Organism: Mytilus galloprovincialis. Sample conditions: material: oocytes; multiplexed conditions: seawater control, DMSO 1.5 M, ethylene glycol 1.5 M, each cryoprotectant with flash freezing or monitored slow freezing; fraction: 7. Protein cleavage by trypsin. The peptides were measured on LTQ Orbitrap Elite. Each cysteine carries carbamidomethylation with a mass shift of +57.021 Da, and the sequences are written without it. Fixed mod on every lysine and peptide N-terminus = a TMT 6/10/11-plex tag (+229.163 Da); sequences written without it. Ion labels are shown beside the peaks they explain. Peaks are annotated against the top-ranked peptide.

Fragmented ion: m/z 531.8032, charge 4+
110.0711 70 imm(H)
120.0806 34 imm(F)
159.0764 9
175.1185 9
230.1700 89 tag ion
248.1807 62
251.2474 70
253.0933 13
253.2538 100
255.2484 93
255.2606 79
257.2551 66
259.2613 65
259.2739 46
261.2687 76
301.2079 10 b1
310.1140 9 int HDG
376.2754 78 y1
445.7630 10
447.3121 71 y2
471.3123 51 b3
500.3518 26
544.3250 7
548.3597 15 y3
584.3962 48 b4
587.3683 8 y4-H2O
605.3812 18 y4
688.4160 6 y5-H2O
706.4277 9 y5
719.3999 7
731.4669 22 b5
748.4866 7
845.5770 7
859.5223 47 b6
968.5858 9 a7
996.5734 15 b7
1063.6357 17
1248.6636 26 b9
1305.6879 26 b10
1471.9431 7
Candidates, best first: {"ALGLFQHHDGITGTAK": "confident"}
Molecular formula: C90[13C]8H156N24[15N]2O26 | Calculated mass: 2123.1893 Da | Explained intensity: 46% | Cleavages seen: 13 of 15 | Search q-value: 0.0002 | From protein: Alpha-mannosidase (MGAL_10B082216, A0A8B6DBK2) | Residues: 592-607 | Precursor neutral mass: 2123.184 Da